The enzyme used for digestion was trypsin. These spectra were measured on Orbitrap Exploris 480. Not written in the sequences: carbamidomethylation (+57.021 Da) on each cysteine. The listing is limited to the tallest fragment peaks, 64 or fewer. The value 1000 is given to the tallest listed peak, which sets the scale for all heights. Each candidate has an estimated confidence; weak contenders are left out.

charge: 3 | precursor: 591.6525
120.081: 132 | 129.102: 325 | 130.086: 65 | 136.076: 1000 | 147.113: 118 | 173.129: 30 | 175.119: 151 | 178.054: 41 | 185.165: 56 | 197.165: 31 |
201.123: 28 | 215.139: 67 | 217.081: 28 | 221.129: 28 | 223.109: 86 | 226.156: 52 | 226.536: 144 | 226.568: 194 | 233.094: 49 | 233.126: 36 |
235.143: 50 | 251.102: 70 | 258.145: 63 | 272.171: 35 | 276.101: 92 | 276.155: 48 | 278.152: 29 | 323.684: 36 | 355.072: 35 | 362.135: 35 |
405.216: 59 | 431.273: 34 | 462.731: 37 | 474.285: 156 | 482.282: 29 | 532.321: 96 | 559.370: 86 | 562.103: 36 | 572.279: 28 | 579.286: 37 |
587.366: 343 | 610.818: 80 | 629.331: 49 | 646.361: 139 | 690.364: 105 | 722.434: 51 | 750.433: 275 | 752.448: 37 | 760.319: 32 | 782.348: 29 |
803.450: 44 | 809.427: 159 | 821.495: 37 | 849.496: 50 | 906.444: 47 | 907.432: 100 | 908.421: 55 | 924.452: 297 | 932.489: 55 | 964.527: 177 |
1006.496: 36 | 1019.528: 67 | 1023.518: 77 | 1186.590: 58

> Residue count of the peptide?
14 residues.

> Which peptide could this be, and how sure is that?
RFGIIYVDYNTQKR, probability 99%

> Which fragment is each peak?
175.12 (y1); 431.27 (y3); 532.32 (y4); 646.36 (y5); 323.68 (y5^2+); 809.43 (y6); 405.22 (y6^2+); 924.45 (y7); 462.73 (y7^2+); 1023.52 (y8); 1186.59 (y9); 474.29 (b4); 587.37 (b5); 750.43 (b6); 849.50 (b7); 964.53 (b8); 629.33 (y5-17); 906.44 (y7-18); 907.43 (y7-17); 1006.50 (y8-17); 559.37 (a5); 722.43 (a6); 120.08 (imm. F); 136.08 (imm. Y)

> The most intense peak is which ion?
mz=136.076; ion=imm. Y; description=the immonium ion of tyrosine